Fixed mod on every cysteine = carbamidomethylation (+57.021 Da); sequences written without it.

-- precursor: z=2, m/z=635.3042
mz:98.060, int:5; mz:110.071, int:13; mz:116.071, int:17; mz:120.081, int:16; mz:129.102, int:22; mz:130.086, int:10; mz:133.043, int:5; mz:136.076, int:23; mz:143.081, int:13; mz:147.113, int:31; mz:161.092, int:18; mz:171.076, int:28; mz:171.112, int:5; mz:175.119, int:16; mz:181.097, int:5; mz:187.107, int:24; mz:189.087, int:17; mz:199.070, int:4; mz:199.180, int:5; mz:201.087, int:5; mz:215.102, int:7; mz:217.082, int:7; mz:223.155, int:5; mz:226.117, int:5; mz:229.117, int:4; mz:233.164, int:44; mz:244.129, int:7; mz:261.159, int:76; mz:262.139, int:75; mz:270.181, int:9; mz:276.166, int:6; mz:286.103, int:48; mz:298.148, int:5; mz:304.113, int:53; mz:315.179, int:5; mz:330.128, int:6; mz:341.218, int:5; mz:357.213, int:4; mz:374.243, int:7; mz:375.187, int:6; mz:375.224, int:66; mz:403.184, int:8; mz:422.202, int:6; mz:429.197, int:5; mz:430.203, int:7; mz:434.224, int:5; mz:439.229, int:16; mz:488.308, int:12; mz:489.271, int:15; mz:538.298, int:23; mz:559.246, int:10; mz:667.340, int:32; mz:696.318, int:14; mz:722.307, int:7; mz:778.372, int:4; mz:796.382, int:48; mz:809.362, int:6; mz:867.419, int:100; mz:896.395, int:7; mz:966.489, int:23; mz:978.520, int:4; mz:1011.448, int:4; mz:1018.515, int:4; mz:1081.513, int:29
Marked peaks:
y1 +R	175.119
y2 +T	276.166
y3 +Y	439.229
y4 +V	538.298
y5 +E	667.340
y6 +E	796.382
y7 +A	867.419
y8 +V	966.489
y9 +D	1081.513
b2 +ST	189.087
b3 +D	304.113
b4 +V	403.184
y3-NH3	422.202
y6-H2O	778.372
b2-H2O	171.076
b3-H2O	286.103
a2	161.092
a4	375.187
int. VA	171.112
int. DV-CO	187.107
int. TD-H2O	199.070
int. AE	201.087
int. DV	215.102
int. TD	217.082
int. EV	229.117
int. AEE	330.128
int. VAEE	429.197
immonium Y	136.076
Sequence: STDVAEEVYTR
Confidence in the match: 99%
Molecular formula: C53H84N14O22
Mass error: +4.2 ppm
Backbone bonds with an ion: 9 of 10
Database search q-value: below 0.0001
Measured neutral mass: 1268.594 Da
Stretches of unproven order: S1-T2

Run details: Sampled organism(s): Mus musculus. Sample conditions: genotype: wild type. The peptides come from proteins digested with trypsin. The fragmentation method was HCD, and the measurements were made on Q Exactive Plus.